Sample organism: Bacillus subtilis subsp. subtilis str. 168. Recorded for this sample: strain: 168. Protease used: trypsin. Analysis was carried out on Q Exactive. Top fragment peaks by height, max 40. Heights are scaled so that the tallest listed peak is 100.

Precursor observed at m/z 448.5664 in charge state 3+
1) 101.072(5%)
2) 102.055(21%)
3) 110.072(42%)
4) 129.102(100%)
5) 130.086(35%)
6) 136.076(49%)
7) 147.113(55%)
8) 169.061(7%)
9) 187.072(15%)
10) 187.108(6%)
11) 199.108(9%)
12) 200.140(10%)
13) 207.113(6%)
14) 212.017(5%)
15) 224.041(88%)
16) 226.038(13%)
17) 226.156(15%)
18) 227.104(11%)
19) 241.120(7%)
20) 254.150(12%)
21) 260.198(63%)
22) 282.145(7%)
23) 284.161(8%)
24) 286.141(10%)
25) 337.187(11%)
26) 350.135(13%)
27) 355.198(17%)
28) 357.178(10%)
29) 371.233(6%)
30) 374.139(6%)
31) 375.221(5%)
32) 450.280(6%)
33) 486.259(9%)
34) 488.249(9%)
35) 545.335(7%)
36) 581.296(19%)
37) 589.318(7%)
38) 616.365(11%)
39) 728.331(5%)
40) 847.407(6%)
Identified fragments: {"y1": 147.113, "y2": 260.198, "y3": 375.221, "y5": 616.365, "b2": 226.156, "b3": 355.198, "b5": 581.296, "b6": 728.331, "y1-H2O": 129.102, "y1-NH3": 130.086, "y4-NH3": 486.259, "b3-H2O": 337.187, "b5-H2O^2": 282.145, "LQD internal": 357.178, "PEM[Oxidation] internal": 374.139, "imm(Q)": 101.072, "imm(E)": 102.055}
Call: KPEPEM[Oxidation]LQDLK
Confidence: near certain, 99%
Modifications: oxidation on M6
Formula: C58H98N14O20S
Bond coverage: 7 of 10
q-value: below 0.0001
Precursor neutral mass: 1342.677 Da